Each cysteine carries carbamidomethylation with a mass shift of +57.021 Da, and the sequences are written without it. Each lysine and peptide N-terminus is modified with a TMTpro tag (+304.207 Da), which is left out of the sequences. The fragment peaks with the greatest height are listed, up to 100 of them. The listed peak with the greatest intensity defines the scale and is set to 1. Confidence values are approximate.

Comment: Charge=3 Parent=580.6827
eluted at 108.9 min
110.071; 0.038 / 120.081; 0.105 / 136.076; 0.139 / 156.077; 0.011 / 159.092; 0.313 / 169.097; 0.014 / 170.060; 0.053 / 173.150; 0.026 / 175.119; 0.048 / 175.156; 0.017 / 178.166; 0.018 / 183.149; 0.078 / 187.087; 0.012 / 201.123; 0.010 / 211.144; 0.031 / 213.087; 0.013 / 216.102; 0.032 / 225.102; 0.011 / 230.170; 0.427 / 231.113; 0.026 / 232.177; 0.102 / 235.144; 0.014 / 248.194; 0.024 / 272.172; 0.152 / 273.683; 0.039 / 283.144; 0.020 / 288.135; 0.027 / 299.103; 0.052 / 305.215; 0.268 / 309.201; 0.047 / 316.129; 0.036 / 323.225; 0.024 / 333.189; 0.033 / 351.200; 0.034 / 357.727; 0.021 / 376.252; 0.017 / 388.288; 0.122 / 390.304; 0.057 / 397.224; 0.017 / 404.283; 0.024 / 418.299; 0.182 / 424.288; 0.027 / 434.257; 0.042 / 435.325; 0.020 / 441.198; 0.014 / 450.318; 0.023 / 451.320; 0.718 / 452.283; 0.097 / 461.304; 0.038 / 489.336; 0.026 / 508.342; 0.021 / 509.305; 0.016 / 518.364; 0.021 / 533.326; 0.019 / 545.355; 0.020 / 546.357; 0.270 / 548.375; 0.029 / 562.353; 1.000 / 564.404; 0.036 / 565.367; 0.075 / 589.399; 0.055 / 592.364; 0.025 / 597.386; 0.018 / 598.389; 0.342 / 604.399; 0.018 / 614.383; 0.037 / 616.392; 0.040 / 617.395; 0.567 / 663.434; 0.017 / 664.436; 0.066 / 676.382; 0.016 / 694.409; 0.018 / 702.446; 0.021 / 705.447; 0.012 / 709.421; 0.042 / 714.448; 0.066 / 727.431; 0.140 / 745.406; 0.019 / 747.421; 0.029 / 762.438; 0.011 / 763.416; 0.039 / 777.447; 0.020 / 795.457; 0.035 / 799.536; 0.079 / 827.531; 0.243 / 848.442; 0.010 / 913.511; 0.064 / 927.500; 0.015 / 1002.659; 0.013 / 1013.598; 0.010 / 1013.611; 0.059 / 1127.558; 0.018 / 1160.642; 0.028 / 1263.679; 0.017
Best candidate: LQAPIWEFK
Posterior probability: 0.99
Lower-ranked matches: n/a
Mods: only the fixed ones
Elemental formula: C72[13C]14H132N14[15N]4O19
Monoisotopic mass: 1739.0267 Da
Mass error: -0.3 ppm
Share of listed intensity explained: 51%
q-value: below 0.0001
Protein: Bis(monoacylglycero)phosphate synthase CLN5 (Cln5, Q3UMW8)
Residues: 80-88
Taxon: Mus musculus
Measured neutral mass: 1739.026 Da
Ion assignments: y_1+ 451.320, y_2+ 598.389, y_3+ 727.431, y_4+ 913.511, b_1+ 418.299, b_2+ 546.357, b_3+ 617.395, b_4+ 714.448, b_5+ 827.531, b_6+ 1013.611, y_3-H2O+ 709.421, a_1+ 390.304, a_2+ 518.364, a_3+ 589.399, a_5+ 799.536, int AP 169.097, int PI-CO 183.149, int PI 211.144, int WE-CO 288.135, int WE 316.129, int PIW 397.224, immonium F 120.081, immonium W 159.092, whole tag 305.215

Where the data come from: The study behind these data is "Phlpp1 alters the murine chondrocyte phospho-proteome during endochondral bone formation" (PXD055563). The biological source of the sample is Mus musculus. Sample details: material: chondrocytes; extract: total protein (unenriched); fraction: 06. Protein digestion was performed with trypsin. The data come from Orbitrap Fusion Lumos.